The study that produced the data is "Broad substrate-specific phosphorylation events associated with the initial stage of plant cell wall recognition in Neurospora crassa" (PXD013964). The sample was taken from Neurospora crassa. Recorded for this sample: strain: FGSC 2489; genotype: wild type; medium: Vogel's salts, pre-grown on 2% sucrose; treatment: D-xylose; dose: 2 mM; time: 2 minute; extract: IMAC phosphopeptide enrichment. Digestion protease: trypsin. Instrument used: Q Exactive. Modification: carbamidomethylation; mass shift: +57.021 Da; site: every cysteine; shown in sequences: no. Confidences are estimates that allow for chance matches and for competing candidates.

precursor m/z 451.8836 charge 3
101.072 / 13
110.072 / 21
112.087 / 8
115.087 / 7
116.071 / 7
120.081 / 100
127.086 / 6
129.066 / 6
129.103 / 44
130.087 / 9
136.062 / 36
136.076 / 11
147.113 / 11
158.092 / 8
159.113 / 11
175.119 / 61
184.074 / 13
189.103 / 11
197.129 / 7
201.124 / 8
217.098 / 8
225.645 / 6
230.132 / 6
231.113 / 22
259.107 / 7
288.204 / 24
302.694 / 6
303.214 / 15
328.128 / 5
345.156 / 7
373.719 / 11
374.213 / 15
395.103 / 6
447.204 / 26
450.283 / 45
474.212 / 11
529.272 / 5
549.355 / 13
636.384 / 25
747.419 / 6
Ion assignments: y(1) +R (175.119), y(2) +K (303.214), y(3) +F (450.283), y(3)^2 (225.645), y(4) +V (549.355), y(5) +S (636.384), y(1)-NH3 (158.092), y(6)-NH3 (747.419), y(6)-H2O^2 (373.719), y(6)-NH3^2 (374.213), b(2)-NH3 (259.107), b(3)-H3PO4 (345.156), a(1) (101.072), R-NH3 immonium (112.087), F immonium (120.081)
Proposed peptide: QFS[Phospho]FQSVFKR [0.98]
Modified residues: phosphorylation on S3; Calculated monoisotopic mass: 1352.6278 Da; Precursor error: +0.8 ppm; Bonds covered: 5 of 9; From protein: DUF803 domain membrane protein (NCU04457, Q7RYF0); Residues the ladder does not order: Q1-Q5